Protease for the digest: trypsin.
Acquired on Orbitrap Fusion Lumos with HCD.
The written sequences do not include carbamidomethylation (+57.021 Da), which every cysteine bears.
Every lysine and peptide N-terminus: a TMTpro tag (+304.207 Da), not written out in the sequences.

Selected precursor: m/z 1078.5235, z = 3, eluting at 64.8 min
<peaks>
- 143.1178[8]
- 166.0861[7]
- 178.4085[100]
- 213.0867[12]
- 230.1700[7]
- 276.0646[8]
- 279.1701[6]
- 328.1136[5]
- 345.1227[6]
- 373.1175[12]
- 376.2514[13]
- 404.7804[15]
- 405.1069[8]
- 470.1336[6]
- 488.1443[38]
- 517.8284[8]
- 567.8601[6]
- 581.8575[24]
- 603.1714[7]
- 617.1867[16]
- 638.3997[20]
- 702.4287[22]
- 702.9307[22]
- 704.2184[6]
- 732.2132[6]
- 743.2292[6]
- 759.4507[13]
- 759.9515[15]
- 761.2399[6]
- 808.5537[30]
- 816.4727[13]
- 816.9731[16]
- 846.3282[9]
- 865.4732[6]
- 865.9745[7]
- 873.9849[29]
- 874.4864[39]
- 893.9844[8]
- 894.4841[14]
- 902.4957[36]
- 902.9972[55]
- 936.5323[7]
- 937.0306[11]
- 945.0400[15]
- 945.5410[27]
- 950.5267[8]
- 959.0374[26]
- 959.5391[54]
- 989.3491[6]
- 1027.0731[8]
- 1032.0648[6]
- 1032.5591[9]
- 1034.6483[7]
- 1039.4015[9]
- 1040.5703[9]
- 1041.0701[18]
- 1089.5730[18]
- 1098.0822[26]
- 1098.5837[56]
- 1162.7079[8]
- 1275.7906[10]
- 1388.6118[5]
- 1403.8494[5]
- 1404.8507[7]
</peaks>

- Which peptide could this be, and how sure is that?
  AKPEGALQNNDGLYDPDCDESGLF
Match confidence: 0.99

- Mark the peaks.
  1098.5837 (b15++ isotope), 902.9972 (b12++ isotope), 959.5391 (b13++ isotope), 874.4864 (b11++ isotope), 488.1443 (int DPDC), 902.4957 (b12++), 808.5537 (b2), 873.9849 (b11++), 959.0374 (b13++), 1098.0822 (b15++), 581.8575 (b6++), 702.9307 (b8++ isotope), 702.4287 (b8++), 638.3997 (b7++), 1041.0701 (b14++ isotope), 1089.5730 (b15-NH3++), 617.1867 (int PDCDE), 816.9731 (b10++ isotope), 759.9515 (b9++ isotope), 404.7804 (b2++), 894.4841 (b12-NH3++ isotope), 376.2514 (b1), 816.4727 (b10++), 759.4507 (b9++), 373.1175 (int PDC), 1275.7906 (b7), 1040.5703 (b14++), 1032.5591 (b14-NH3++ isotope), 1039.4015 (y9), 950.5267 (b13-NH3++), 893.9844 (b12-NH3++), 1162.7079 (b6), 405.1069 (int CDE), 517.8284 (b4++), 1034.6483 (b4), 865.9745 (b11-NH3++ isotope), 1404.8507 (b8 isotope), 166.0861 (y1), 1032.0648 (b14-NH3++), 704.2184 (int PDCDES), 279.1701 (y2), 865.4732 (b11-NH3++), 1403.8494 (b8), 328.1136 (int DPD)

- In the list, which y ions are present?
  y1, y2 and y9.

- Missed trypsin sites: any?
  No missed sites.